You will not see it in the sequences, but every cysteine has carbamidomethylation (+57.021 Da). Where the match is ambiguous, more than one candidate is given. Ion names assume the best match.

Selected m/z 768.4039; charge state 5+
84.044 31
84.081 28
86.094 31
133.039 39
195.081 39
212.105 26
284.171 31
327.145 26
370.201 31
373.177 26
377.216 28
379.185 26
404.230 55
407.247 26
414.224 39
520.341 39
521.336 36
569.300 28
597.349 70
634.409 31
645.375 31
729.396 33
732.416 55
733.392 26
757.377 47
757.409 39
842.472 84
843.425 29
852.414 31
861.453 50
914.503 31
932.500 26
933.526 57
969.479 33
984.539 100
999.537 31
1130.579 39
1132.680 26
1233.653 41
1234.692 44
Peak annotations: 404.23 [y3], 645.38 [y5], 732.42 [y6], 861.45 [y7], 932.50 [y8], 1233.65 [y11], 597.35 [b5], 757.38 [b6], 379.19 [b6^2], 969.48 [b25^3], 843.43 [y7-H2O], 212.11 [GGP internal], 84.04 [imm E-H2O], 86.09 [imm L/I]
Match: RQQIACIGGPPNICLDRLENWITSLAESQLQTR (toss-up)
Measured neutral mass: 3836.983 Da

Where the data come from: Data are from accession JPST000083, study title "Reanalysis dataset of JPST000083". Sample: Homo sapiens. Deep proteome profiling of a human induced pluripotent stem cell line by single-shot LC-MS/MS on a two-meter monolithic silica C18 capillary column without prefractionation. there are no experimental groups. Sample details: strain: 414C2 induced pluripotent stem cell line; material: cells. The peptides come from proteins digested with trypsin. Instrument: TripleTOF 5600.